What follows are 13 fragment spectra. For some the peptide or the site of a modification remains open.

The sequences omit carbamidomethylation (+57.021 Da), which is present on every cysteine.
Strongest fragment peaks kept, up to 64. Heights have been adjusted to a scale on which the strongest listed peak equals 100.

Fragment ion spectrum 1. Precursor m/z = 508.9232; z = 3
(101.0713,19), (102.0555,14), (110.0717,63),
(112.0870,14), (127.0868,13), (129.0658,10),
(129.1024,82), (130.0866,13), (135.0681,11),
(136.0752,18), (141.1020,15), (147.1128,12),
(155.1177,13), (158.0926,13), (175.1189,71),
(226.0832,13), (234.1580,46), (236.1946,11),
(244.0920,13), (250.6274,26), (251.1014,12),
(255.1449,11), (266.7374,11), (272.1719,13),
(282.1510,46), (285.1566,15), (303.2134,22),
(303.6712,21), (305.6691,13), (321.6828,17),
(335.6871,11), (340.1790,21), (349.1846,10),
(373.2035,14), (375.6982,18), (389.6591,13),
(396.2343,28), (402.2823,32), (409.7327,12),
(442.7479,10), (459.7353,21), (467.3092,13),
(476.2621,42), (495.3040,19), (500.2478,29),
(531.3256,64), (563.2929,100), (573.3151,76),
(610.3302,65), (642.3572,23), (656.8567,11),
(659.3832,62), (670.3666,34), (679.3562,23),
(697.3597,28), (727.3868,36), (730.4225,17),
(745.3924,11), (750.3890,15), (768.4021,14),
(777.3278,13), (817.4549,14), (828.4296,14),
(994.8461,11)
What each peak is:
175.1189 → y1 +R
303.2134 → y2 +K
402.2823 → y3 +V
531.3256 → y4 +E
659.3832 → y5 +Q
730.4225 → y6 +A
817.4549 → y7 +S
158.0926 → y1-NH3
642.3572 → y5-NH3
321.6828 → y5-NH3++
396.2343 → b4-H3PO4
495.3040 → b5-H3PO4
610.3302 → b6-H3PO4
305.6691 → b6-H3PO4++
697.3597 → b7-H3PO4
777.3278 → b7-H2O
349.1846 → b7-H3PO4++
389.6591 → b7-NH3++
768.4021 → b8-H3PO4
476.2621 → parent-H3PO4+++
101.0713 → imm. Q
102.0555 → imm. E
112.0870 → imm. R-NH3
ID: RGLS(ph)VDSAQEVKR (very high)
Protein's organism: Homo sapiens
Neutral mass: 1523.748 Da

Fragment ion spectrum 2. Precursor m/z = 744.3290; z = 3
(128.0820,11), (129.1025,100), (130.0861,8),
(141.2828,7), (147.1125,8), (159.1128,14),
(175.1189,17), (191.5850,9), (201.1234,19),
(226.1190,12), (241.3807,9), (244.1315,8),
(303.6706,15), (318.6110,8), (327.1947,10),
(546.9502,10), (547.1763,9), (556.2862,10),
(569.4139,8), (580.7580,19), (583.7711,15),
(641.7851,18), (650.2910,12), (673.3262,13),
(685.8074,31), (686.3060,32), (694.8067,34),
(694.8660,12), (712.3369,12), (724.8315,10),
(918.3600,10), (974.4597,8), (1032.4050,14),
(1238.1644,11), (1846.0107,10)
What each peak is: no assignments
ID: not identified
Neutral mass: 2229.965 Da

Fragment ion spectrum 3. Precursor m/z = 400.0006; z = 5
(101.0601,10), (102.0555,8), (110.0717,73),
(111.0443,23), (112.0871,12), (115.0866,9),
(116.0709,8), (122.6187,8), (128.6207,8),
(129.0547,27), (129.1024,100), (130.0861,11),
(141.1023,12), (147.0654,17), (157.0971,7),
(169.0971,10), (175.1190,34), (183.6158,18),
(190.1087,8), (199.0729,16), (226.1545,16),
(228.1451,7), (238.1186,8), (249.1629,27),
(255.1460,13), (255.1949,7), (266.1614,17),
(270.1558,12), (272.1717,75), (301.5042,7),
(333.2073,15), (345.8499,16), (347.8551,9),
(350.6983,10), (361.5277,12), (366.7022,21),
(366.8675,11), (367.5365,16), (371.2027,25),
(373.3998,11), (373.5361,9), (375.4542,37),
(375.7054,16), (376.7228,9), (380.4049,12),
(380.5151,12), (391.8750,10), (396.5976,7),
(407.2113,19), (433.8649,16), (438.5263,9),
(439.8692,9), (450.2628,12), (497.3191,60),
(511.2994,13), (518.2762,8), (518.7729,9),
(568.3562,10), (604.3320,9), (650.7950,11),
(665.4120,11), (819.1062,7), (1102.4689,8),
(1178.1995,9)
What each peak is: no assignments
ID: not identified
Neutral mass: 1994.967 Da

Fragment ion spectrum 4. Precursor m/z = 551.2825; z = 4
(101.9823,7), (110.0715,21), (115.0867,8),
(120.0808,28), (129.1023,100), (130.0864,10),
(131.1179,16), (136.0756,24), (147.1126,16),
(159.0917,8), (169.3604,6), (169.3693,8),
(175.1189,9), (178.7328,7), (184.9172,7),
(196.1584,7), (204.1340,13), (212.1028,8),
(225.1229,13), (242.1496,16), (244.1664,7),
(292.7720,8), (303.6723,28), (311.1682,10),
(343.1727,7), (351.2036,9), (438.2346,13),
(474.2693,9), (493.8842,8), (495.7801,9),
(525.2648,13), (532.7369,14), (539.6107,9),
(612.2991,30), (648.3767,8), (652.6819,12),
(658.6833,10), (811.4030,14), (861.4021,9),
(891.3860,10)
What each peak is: no assignments
ID: no peptide assigned
Neutral mass: 2201.101 Da

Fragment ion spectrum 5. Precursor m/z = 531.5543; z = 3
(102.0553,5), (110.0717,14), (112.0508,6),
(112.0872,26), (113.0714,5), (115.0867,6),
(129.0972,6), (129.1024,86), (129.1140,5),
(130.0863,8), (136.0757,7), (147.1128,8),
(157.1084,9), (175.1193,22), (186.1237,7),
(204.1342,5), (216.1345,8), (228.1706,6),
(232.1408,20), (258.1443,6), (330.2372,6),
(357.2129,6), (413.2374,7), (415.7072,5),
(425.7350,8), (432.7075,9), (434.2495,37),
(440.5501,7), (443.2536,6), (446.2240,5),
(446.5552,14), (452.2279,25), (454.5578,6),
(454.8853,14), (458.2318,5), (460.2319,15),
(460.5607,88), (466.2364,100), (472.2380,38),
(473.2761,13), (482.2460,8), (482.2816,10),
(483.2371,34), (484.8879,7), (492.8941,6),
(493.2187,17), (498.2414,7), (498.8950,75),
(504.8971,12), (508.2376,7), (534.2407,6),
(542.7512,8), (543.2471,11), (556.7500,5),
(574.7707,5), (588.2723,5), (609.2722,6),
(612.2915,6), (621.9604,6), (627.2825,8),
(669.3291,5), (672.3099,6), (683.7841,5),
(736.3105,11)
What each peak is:
175.1193 → y1 +R
232.1408 → y2 +G
498.2414 → y4 +HE
627.2825 → y5 +E
157.1084 → b2++ +RR
609.2722 → y5-H2O
508.2376 → y8-H3PO4++
129.1140 → a1
498.8950 → parent-H3PO4+++
102.0553 → imm. E
110.0717 → imm. H
112.0872 → imm. R-NH3
136.0757 → imm. Y
ID: RRS(ph)YS(ph)REHEGR (low) or RRSY(ph)S(ph)REHEGR (very low) or RRS(ph)Y(ph)SREHEGR (very low)
Positional isomers that this scan does not fully resolve.
Protein's organism: Homo sapiens
Neutral mass: 1591.641 Da

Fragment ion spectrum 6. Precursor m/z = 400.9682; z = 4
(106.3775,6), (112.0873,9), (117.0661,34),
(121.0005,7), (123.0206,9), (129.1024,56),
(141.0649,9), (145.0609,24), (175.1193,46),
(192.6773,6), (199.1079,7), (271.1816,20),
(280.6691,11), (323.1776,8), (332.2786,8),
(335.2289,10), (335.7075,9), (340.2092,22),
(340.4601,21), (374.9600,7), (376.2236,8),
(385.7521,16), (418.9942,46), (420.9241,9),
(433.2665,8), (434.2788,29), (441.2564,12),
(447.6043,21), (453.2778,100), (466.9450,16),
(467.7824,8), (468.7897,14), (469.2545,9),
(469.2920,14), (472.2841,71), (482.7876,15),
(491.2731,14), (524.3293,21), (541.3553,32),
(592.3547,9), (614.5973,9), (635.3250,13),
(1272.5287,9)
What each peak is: no assignments
ID: not identified
Neutral mass: 1599.844 Da

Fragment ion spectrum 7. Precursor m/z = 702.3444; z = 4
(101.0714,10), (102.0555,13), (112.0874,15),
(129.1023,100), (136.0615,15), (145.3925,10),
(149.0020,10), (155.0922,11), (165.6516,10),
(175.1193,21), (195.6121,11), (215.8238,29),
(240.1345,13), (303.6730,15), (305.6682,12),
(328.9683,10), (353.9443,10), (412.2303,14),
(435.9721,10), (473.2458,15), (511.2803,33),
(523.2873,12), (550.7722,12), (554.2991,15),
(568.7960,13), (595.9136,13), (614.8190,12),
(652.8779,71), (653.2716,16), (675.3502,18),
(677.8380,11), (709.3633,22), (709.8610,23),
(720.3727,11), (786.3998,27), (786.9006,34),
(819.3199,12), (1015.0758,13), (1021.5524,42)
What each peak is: no assignments
ID: unknown
Neutral mass: 2805.348 Da

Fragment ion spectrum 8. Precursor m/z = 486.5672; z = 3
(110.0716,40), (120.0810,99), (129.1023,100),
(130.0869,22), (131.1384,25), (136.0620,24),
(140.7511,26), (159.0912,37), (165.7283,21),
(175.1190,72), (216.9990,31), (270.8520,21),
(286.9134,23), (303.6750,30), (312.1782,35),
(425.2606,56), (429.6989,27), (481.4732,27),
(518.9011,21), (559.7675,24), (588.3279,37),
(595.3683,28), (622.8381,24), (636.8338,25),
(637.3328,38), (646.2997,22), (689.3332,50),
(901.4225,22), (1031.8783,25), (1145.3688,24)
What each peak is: no assignments
ID: unidentified
Neutral mass: 1456.680 Da

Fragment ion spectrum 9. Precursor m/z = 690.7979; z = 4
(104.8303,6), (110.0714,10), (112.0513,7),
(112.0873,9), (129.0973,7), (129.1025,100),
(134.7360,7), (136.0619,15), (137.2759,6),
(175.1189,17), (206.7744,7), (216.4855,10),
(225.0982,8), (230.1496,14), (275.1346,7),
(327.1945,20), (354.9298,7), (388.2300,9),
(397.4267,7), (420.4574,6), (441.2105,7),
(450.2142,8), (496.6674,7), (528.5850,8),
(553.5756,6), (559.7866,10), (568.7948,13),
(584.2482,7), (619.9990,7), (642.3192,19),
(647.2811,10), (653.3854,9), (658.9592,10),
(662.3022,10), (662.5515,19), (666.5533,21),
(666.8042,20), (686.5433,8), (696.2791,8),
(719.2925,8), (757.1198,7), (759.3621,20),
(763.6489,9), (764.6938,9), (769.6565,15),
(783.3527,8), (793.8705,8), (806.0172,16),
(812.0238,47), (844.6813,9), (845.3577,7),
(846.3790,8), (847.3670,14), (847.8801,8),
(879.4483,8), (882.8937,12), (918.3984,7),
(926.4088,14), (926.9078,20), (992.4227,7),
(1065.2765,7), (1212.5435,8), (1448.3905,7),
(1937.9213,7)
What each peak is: no assignments
ID: none found
Neutral mass: 2759.162 Da

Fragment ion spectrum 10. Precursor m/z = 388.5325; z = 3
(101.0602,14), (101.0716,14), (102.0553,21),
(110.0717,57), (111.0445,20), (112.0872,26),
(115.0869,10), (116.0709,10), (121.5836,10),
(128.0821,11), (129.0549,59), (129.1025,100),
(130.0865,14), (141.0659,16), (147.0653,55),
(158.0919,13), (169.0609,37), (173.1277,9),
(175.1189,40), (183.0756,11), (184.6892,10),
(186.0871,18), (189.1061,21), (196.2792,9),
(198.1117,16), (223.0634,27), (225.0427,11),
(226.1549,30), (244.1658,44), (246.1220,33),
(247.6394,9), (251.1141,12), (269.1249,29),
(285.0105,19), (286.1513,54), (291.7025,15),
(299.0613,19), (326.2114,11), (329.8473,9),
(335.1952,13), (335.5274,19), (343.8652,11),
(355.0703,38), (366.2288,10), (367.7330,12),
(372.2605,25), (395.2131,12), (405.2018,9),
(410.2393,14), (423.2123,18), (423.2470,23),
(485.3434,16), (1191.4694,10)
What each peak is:
244.1658 → y2 +PK
372.2605 → y3 +K
485.3434 → y4 +I
291.7025 → y5++ +P
186.0871 → b2 +QG
129.1025 → y1-H2O
130.0865 → y1-NH3
226.1549 → y2-H2O
326.2114 → y6-H3PO4++
169.0609 → b2-NH3
101.0716 → a1
158.0919 → a2
286.1513 → a3
ID: QGQTS(ph)PIKPK (high) or QGQT(ph)SPIKPK (very low)
Positional isomers that this scan does not fully resolve.
Protein's organism: Homo sapiens
Neutral mass: 1162.576 Da

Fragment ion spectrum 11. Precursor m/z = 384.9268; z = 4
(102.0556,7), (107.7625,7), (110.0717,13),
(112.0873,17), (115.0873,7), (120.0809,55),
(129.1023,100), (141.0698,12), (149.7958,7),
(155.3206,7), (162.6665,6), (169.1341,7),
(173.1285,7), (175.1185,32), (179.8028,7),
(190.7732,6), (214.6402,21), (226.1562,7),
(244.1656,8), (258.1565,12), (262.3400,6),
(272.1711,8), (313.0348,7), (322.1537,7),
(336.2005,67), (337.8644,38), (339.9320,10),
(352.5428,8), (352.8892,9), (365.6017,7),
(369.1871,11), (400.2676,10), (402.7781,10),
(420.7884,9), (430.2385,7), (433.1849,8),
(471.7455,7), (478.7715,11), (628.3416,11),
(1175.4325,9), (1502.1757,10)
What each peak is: no assignments
ID: unidentified
Neutral mass: 1535.678 Da

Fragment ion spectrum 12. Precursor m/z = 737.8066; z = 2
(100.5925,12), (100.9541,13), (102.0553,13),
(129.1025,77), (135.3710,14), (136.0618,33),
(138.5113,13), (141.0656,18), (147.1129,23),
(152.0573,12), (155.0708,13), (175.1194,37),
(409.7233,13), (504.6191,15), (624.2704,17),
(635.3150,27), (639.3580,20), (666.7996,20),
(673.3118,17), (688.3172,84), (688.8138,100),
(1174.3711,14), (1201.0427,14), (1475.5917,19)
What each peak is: no assignments
ID: no peptide assigned
Neutral mass: 1473.599 Da

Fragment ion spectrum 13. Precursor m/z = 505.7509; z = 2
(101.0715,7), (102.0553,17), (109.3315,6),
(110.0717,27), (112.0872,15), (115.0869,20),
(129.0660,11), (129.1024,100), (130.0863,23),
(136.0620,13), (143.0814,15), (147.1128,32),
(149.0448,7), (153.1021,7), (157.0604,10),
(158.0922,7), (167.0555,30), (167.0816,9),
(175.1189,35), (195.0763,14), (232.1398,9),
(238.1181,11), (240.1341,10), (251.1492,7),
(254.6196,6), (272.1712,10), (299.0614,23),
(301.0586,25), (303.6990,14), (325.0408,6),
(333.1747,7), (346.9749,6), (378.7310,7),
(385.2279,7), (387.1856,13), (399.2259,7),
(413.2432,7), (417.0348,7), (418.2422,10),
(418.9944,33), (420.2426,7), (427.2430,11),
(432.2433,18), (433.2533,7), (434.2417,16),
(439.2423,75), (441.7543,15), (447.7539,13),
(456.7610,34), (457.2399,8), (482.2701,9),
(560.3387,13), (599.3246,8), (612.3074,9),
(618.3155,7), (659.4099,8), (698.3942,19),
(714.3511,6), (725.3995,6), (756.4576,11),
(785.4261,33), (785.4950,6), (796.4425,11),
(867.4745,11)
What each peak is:
147.1128 → y1 +K
333.1747 → y3 +GE
432.2433 → y4 +V
560.3387 → y5 +K
659.4099 → y6 +V
756.4576 → y7 +P
378.7310 → y7++
129.1024 → y1-H2O
130.0863 → y1-NH3
413.2432 → y8-H3PO4++
157.0604 → b2-H3PO4
456.7610 → parent-H3PO4++
102.0553 → imm. E
433.2533 → y4 isotope
ID: SS(ph)PVKVGEK (high) or S(ph)SPVKVGEK (very low)
Positional isomers that this scan does not fully resolve.
Protein's organism: Homo sapiens
Neutral mass: 1009.487 Da

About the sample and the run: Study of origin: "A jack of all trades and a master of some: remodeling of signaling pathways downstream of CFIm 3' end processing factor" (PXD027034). The analysed material came from Homo sapiens. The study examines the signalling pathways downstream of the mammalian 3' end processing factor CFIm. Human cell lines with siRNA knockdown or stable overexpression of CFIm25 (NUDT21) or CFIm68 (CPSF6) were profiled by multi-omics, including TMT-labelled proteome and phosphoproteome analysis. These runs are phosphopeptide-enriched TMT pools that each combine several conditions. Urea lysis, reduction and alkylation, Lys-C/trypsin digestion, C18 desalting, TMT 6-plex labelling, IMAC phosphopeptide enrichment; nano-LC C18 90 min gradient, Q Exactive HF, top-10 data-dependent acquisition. Acquired on Q Exactive HF.